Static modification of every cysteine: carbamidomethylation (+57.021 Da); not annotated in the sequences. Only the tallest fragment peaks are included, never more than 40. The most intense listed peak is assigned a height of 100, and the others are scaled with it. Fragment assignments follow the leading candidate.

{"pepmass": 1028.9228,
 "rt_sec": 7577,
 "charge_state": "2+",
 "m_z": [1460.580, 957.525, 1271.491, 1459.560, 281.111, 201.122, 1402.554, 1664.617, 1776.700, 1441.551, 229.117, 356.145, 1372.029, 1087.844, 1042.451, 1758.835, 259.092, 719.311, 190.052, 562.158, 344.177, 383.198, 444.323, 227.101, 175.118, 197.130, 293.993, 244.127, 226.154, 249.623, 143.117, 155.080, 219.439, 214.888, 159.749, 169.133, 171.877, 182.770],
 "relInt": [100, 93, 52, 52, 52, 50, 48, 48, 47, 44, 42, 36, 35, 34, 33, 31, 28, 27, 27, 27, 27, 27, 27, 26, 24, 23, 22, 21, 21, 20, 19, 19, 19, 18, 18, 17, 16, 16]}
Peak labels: y2 +FD 281.111, b2 +KP 226.154, b11 1271.491, b12 +M 1402.554, b13 +G 1459.560, b16 +FGL 1776.700, b13-H2O 1441.551, internal EPE 356.145
Candidate peptides:
1. KPEPEEESDDDMGFGLFD, 0.90
Mods: none
Chemical formula: C88H125N19O36S
Mass error: +2.7 ppm
Intensity explained: 27%
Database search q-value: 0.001
Residues the ladder does not order: K1-P2, E3-D11, F14-L16, F17-D18

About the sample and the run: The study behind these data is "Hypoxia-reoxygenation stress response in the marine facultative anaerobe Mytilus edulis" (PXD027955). Taxonomy: Mytilus edulis. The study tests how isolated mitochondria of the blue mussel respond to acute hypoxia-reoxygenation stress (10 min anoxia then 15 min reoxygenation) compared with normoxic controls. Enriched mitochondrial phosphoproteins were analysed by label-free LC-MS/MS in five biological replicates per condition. Recorded for this sample: material: digestive gland mitochondria; extract: phosphoprotein enrichment; treatment: hypoxia-reoxygenation (10 min anoxia, 15 min reoxygenation). Peptides were generated by digestion with trypsin. Spectra from Q Exactive.